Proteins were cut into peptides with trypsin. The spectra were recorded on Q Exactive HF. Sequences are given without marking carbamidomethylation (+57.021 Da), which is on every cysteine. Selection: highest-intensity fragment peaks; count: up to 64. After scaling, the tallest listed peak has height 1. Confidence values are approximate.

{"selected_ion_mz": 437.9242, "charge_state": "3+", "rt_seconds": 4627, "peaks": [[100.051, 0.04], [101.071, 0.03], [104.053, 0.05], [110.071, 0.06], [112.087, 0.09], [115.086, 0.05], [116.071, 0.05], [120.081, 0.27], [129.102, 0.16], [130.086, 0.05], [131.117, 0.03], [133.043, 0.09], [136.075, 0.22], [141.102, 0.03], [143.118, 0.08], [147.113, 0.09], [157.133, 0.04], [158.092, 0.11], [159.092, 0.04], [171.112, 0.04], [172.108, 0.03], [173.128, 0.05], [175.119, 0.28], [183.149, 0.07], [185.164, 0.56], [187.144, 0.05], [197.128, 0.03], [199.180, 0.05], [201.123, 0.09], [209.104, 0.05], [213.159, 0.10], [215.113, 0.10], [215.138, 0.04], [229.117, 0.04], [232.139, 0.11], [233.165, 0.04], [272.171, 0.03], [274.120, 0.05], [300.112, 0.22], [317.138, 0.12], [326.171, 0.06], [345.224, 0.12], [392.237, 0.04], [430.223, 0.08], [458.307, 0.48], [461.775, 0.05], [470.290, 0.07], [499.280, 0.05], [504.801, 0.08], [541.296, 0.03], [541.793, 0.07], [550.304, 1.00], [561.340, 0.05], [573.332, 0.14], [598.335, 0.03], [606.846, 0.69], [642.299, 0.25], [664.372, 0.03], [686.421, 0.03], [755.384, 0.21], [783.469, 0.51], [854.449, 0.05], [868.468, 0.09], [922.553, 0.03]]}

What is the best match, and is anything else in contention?
VLCRPIDLLGR, probability 0.99

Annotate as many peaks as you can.
- 112.087: imm(R-NH3)
- 133.043: imm(C(cam))
- 143.118: int(LG-CO)
- 158.092: y1-NH3
- 171.112: int(LG)
- 175.119: y1
- 185.164: a2
- 201.123: int(ID-CO)
- 213.159: b2
- 215.113: y2-NH3
- 229.117: int(ID)
- 232.139: y2
- 274.120: int(LC)
- 317.138: int(CR)
- 326.171: int(PID)
- 345.224: y3
- 392.237: y7 2+
- 430.223: int(LCR)
- 458.307: y4
- 461.775: y8-NH3 2+
- 470.290: y8 2+
- 541.296: y9-H2O 2+
- 541.793: y9-NH3 2+
- 550.304: y9 2+
- 573.332: y5
- 598.335: y10-NH3 2+
- 606.846: y10 2+
- 686.421: y6
- 783.469: y7
- 854.449: b7
- 922.553: y8-NH3

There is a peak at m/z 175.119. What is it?
m/z 175.119 represents y1, namely the last residue (R), charge 1+.